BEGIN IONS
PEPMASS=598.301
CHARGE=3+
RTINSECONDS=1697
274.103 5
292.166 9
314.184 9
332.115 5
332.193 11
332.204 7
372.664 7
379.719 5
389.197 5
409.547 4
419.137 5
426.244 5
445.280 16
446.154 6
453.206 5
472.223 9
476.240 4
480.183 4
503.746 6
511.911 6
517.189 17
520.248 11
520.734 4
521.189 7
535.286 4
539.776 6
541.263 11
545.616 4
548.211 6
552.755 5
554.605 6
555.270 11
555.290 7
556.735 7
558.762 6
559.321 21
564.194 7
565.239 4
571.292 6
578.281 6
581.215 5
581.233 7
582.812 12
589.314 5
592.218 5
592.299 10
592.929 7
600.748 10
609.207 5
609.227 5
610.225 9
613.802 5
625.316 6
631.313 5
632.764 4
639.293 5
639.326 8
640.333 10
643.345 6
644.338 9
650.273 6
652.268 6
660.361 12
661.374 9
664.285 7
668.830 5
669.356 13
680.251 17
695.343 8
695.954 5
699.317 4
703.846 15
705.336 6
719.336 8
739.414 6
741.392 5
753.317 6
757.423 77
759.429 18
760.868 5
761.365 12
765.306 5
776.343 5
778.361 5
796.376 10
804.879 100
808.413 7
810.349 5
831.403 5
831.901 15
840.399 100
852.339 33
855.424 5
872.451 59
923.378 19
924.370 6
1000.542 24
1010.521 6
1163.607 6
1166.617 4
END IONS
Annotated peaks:
| m/z | ion |
|---|---|
| 332.193 | y3 |
| 445.280 | y4 |
| 559.321 | y5 |
| 660.361 | y6 |
| 757.423 | y7 |
| 872.451 | y8 |
| 1000.542 | y9 |
| 1163.607 | y10 |
| 639.326 | y11^2+ |
| 703.846 | y12^2+ |
| 761.365 | y13^2+ |
| 804.879 | y14^2+ |
| 840.399 | y15^2+ |
| 314.184 | y3-H2O |
| 643.345 | y6-NH3 |
| 739.414 | y7-H2O |
| 855.424 | y8-NH3 |
| 695.343 | y12-NH3^2+ |
| 796.376 | y14-NH3^2+ |
| 831.403 | y15-H2O^2+ |
| 592.299 | precursor-H2O^3+ |
| 274.103 | int. ASD |
| 292.166 | int. YK |
| 446.154 | int. SDEN |
Candidate peptides:
1. IASDENYKDPTNLQGK | very strong
Theoretical neutral mass: 1791.8639 Da | Share of listed intensity explained: 49% | Cleavages seen: 13 of 15 | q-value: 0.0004 | Protein match: Spectrin alpha chain, non-erythrocytic 1 (SPTAN1, Q13813) | Residues: 66-81 | Precursor neutral mass: 1791.881 Da | Order taken from the database: Q14-K16

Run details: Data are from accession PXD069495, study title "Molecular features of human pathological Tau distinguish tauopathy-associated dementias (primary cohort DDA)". Source species: Homo sapiens. Conditions of this sample: material: cerebral cortex; clinical group: Alzheimer disease; extract: sarkosyl-insoluble fraction. Protease: trypsin. Instrument of acquisition: timsTOF Pro.